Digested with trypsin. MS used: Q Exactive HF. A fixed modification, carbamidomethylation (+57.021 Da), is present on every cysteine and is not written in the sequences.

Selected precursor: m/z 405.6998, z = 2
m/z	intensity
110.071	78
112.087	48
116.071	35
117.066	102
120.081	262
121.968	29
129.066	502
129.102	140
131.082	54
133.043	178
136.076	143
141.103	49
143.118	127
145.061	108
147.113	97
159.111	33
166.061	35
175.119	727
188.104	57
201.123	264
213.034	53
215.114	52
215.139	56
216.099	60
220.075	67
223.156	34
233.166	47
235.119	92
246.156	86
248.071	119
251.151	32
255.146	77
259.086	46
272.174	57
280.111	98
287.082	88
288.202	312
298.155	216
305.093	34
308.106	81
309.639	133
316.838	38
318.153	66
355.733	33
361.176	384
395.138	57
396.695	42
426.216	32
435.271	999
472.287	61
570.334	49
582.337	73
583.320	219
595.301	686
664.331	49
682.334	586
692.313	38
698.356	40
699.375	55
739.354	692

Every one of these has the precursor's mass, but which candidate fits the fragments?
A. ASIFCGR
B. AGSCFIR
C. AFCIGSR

B, peptide AGSCFIR. b and y ions that find a matching peak: 2 for A, 9 for B and 2 for C.

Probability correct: 98%
Peak identities: y3 (435.271), y1 (175.119), y6 (739.354), y4 (595.301), y5 (682.334), b2 (129.066), y6-H2O²⁺ (361.176), y2 (288.202), immonium F (120.081), y4²⁺ (298.155), immonium C(cam) (133.043), internal SC (248.071), internal GS (145.061), internal GS-CO (117.066), internal CF-CO (280.111), internal GSC-H2O (287.082), internal CF (308.106), internal SC-CO (220.075), b3 (216.099), internal SCF (395.138), a3 (188.104), immonium R-NH3 (112.087), p-H2O²⁺ (396.695), internal GSC (305.093)